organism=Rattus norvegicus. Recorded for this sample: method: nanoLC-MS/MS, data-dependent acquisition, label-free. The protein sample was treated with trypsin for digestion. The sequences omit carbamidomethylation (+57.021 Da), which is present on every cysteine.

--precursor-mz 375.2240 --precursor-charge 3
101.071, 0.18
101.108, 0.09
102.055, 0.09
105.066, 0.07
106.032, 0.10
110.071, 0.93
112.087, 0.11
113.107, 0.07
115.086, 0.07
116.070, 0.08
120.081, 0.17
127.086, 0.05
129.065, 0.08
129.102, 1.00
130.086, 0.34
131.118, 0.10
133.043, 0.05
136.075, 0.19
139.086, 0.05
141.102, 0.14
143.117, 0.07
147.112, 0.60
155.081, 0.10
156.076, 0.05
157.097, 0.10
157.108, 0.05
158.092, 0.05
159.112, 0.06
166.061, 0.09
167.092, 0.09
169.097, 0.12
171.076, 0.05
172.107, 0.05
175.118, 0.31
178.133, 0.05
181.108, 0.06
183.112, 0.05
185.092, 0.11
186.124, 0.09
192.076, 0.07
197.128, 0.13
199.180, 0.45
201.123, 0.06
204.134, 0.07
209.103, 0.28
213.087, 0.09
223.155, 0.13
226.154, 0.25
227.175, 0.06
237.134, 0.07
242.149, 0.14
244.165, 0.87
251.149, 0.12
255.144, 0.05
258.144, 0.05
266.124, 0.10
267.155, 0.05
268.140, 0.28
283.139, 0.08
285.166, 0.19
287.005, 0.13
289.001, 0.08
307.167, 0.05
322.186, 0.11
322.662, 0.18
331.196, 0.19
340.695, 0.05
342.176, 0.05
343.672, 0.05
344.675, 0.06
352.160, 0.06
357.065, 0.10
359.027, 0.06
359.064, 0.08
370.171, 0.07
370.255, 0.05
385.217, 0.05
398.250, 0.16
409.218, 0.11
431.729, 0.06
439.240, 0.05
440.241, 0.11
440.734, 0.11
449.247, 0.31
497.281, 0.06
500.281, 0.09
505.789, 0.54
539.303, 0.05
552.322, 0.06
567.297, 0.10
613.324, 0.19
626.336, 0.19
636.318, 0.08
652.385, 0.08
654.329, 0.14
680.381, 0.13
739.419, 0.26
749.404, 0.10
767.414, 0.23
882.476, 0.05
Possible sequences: {"ILQRPGQSPK": "50%", "LLQRPGQSPK": "50%"}
The sequence fits with Ile and with Leu.
Assignments, assuming the first: imm. Q 101.071, imm. K 101.108, imm. R-NH3 112.087, y1-H2O 129.102, y1-NH3 130.086, y1 147.112, y3-H2O^2 157.097, a2 199.180, y2-H2O 226.154, b2 227.175, y2 244.165, internal PGQ 283.139, y6^2 307.167, y3 331.196, internal PGQS 370.171, y7^2 385.217, internal LQR 398.250, internal QRPG 439.240, y8-H2O^2 440.241, y8-NH3^2 440.734, y8^2 449.247, y9^2 505.789, y6 613.324